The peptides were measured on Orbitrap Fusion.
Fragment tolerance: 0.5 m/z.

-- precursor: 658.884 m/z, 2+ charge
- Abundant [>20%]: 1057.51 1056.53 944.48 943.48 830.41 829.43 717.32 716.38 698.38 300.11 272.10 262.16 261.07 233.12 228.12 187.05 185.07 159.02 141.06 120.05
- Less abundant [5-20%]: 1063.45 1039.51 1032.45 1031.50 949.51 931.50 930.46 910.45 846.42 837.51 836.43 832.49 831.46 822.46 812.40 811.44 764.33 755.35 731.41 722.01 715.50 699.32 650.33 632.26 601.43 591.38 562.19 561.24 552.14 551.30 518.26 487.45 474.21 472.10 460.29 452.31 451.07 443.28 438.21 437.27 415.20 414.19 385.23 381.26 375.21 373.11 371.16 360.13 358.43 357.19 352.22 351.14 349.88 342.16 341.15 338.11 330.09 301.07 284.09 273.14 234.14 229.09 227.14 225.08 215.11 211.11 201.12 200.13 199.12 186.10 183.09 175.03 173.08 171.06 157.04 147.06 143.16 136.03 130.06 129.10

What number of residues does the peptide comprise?
Residue count: 11.

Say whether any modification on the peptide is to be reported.
Yes, namely a heavy SILAC label on R11.

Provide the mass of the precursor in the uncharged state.
Mass (neutral) 1315.753 Da, computed as (m/z − 1.00728) × 2.

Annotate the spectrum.
- y1 +R[Label:13C(6)15N(4)], 185.07
- y2 +V, 284.09
- y3 +S, 371.16
- y4 +F, 518.26
- y6 +PT, 716.38
- y7 +L, 829.43
- y8 +N, 943.48
- y9 +L, 1056.53
- b2 +FI, 261.07
- b6, 698.38
- y7-H2O, 811.44
- y9-NH3, 1039.51
- a2, 233.12
- a4, 460.29
- y6 isotope, 717.32
- y8 isotope, 944.48
- y9 isotope, 1057.51

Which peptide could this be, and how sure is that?
FILNLPTFSVR[Label:13C(6)15N(4)]
Est. probability: 99%

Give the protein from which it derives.
Proteasome subunit beta type-2 (PSMB2, P49721), residues 171 to 181.

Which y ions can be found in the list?
y1, y2, y3, y4, y6, y7, y8 and y9.

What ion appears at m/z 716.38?
The peak at m/z 716.38 belongs to y6, i.e. the last 6 residues (PTFSVR), charge 1+.

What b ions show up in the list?
b2 and b6.